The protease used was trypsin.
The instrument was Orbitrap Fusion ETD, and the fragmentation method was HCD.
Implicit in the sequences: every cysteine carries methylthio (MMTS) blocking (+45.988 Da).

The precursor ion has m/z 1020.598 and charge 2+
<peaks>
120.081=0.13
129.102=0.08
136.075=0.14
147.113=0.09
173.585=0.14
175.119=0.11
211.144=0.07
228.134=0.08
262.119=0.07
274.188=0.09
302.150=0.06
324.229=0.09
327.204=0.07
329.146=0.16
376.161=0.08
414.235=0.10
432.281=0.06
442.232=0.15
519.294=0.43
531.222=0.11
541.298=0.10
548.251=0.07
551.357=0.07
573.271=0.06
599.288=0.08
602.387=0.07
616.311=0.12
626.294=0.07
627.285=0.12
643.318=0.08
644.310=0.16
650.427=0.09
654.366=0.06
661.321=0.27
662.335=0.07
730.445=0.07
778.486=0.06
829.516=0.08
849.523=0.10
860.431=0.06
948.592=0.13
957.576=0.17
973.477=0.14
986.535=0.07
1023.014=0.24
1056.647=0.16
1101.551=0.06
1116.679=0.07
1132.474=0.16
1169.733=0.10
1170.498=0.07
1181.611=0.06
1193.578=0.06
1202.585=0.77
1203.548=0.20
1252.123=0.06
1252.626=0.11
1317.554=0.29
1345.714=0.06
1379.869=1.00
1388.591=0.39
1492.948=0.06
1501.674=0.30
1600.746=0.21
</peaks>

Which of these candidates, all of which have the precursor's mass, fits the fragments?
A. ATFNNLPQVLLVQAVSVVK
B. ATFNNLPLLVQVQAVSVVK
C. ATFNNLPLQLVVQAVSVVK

Option: B; peptide: ATFNNLPLLVQVQAVSVVK.

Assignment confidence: almost certain
Fragment assignments: 120.081 immonium F | 129.102 y1-H2O | 147.113 y1 | 302.150 b3-H2O | 324.229 int. LPL | 327.204 int. VQV | 376.161 int. FNN | 432.281 y4 | 531.222 b5-NH3 | 548.251 b5 | 551.357 int. PLLVQ | 602.387 y6 | 643.318 b6-H2O | 644.310 b6-NH3 | 650.427 int. PLLVQV | 661.321 b6 | 730.445 y7 | 829.516 y8 | 957.576 y9 | 1056.647 y10 | 1169.733 y11 | 1379.869 y13 | 1492.948 y14